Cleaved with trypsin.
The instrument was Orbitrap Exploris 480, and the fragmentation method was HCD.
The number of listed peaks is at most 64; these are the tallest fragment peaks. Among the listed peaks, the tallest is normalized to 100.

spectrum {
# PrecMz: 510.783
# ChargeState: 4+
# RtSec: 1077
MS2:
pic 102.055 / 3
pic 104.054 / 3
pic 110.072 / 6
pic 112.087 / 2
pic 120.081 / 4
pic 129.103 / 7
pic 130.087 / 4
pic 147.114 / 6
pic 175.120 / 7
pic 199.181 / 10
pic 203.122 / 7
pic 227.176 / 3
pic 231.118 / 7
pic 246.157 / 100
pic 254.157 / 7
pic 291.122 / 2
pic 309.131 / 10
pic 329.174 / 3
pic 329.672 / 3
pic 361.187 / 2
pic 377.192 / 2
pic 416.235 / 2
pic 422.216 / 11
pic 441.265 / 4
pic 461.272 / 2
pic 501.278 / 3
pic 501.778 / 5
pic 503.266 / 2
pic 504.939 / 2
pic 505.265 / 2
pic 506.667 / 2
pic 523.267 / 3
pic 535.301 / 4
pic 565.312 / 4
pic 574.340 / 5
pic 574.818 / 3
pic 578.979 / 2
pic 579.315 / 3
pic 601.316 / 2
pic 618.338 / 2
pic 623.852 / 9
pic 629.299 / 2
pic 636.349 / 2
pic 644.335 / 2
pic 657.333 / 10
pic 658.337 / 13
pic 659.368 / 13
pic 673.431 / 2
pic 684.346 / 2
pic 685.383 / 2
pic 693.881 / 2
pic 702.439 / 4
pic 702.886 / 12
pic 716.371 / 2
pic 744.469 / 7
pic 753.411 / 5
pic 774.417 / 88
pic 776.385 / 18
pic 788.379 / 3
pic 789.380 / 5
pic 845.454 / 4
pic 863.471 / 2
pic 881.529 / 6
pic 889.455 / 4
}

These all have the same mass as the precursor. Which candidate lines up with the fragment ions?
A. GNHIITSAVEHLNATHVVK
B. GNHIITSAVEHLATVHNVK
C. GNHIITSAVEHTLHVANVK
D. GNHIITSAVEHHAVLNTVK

Candidate D. Matched b and y ion counts: 12 for A, 12 for B, 12 for C and 16 for D.

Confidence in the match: 99%
Matched peaks:
102.055  E immonium
110.072  H immonium
129.103  y1-H2O
130.087  y1-NH3
147.114  y1
291.122  b3-H2O
309.131  b3
416.235  y11+++
422.216  b4
441.265  y8++
461.272  y4
501.278  y9-NH3++
535.301  b5
565.312  y10-H2O++
618.338  b6-H2O
623.852  y11++
636.349  b6
659.368  y12++
673.431  y6
684.346  b13++
693.881  y13-H2O++
702.886  y13++
744.469  y7
753.411  y14++
881.529  y8
889.455  b17-NH3++